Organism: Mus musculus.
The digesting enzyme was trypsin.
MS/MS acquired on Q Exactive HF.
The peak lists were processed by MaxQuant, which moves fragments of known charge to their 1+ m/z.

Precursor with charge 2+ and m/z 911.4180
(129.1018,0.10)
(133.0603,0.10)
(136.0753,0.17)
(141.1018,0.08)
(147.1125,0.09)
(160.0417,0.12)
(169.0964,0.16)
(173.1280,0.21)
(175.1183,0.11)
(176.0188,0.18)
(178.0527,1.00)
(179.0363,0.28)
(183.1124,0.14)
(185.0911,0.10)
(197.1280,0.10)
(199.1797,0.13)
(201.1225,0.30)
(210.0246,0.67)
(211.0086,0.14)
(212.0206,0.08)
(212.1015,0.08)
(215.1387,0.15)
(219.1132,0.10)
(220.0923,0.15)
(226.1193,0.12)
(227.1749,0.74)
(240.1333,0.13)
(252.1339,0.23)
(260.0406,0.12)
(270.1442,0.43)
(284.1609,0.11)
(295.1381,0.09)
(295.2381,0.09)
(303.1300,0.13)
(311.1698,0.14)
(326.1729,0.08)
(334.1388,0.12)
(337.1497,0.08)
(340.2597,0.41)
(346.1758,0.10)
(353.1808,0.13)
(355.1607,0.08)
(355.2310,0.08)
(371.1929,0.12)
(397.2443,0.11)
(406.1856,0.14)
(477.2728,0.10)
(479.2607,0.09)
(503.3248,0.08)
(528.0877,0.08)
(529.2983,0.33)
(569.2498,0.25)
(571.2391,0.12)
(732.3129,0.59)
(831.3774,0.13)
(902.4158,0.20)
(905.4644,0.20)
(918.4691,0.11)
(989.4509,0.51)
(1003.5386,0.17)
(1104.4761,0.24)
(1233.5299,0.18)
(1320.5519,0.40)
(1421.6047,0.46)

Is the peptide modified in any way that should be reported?
Yes, the peptide bears carbamidomethylation on C14.

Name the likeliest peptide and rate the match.
- LSSLTSEDSAVYYC(cam)AR, probability 99%

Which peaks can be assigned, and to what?
175.12 = y1 +R, 406.19 = y3 +C(cam)A, 569.25 = y4 +Y, 732.31 = y5 +Y, 831.38 = y6 +V, 902.42 = y7 +A, 989.45 = y8 +S, 1104.48 = y9 +D, 1233.53 = y10 +E, 1320.55 = y11 +S, 1421.60 = y12 +T, 201.12 = b2 +LS, 183.11 = b2-18, 270.14 = b3-18, 173.13 = a2, 136.08 = immonium Y